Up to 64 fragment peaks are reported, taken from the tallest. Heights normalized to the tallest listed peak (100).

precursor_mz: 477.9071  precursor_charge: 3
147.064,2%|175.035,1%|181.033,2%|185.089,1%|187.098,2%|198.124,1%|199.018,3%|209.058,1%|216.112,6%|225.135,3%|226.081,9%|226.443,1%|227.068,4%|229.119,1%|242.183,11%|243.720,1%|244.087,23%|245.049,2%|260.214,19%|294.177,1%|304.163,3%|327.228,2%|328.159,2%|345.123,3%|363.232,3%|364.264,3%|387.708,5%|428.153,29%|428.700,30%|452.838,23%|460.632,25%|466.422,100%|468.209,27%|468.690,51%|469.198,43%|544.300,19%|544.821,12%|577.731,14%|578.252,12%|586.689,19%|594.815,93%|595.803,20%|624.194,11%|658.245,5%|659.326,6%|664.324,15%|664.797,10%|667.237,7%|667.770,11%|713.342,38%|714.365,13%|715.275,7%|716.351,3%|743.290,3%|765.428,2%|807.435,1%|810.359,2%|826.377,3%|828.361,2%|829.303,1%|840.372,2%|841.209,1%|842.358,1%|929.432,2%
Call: NETIAENREDLK, 0.90
PTMs: none
Elemental formula: C58H98N18O24
Monoisotopic mass: 1430.7001 Da
Precursor mass error: -0.5 ppm
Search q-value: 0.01
Order not fixed by the main ion series: I4-E6, N7-K12
Peak assignments:
  226.081 b2-H2O
  227.068 b2-NH3
  242.183 y2-H2O
  244.087 b2
  387.708 y6 2+
  544.300 y9 2+
  578.252 b10-NH3 2+
  594.815 y10 2+
  659.326 y11 2+
  716.351 prec 2+

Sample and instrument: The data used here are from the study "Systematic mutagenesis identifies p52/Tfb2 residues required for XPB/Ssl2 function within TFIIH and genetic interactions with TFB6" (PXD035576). The sample material stems from Saccharomyces cerevisiae. Experimental condition: material: Rad3-protein A immunoprecipitate (TFIIH) from whole-cell extract; medium: CSM minus leucine; extract: IgG pull-down, TEV elution, trypsin digest. The peptides result from digestion with trypsin. MS instrument: Orbitrap Eclipse. Fragment m/z values are singly charged equivalents where a charge could be assigned, and as recorded otherwise.